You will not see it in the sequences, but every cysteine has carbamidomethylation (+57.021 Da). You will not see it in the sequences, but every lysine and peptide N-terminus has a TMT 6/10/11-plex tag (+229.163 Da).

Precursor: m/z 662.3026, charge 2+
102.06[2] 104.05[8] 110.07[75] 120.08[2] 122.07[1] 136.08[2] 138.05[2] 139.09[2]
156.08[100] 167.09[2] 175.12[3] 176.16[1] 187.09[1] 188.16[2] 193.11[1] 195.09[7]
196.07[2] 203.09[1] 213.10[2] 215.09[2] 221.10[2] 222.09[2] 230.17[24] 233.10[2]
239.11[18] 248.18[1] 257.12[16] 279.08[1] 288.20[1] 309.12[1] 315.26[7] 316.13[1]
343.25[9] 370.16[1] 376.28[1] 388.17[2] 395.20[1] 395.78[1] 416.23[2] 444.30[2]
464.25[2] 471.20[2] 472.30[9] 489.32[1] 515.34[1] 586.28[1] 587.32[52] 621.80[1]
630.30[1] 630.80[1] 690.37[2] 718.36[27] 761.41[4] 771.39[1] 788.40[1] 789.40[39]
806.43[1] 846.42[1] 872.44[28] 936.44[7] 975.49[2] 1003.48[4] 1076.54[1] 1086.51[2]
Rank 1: IEDMAM[Oxidation]MTH
Est. probability: 0.50
Competing matches: LEDMAM[Oxidation]MTH (confidence 0.50)
These differ only by I and L, which have the same mass.
Matched peaks (top candidate):
imm(E) 102.06
imm(M) 104.05
imm(H) 110.07
y1 156.08
int MA 203.09
int MT-18 215.09
whole tag 230.17
int MT 233.10
y2-18 239.11
y2 257.12
int M[Oxidation]M 279.08
a1 315.26
b1 343.25
y3-18 370.16
y3 388.17
a2 444.30
y4-64 471.20
b2 472.30
b3 587.32
prec-64(2+) 630.30
prec-64(2+) isotope 630.80
a4 690.37
b4 718.36
a5 761.41
b5-18 771.39
b5 789.40
b6-64 872.44
b6 936.44
b7-64 1003.48

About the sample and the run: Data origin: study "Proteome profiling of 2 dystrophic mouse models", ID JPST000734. Sample: Mus musculus. Conditions of this sample: strain: C57BL/6 background; material: tibialis anterior muscle; health: mixed: healthy and Duchenne muscular dystrophy models; multiplexed genotypes: wild type, mdx, mdx52 (3 mice each); fraction: IEF fraction 29. Protein cleavage by trypsin. Fragmentation: HCD; instrument: Q Exactive.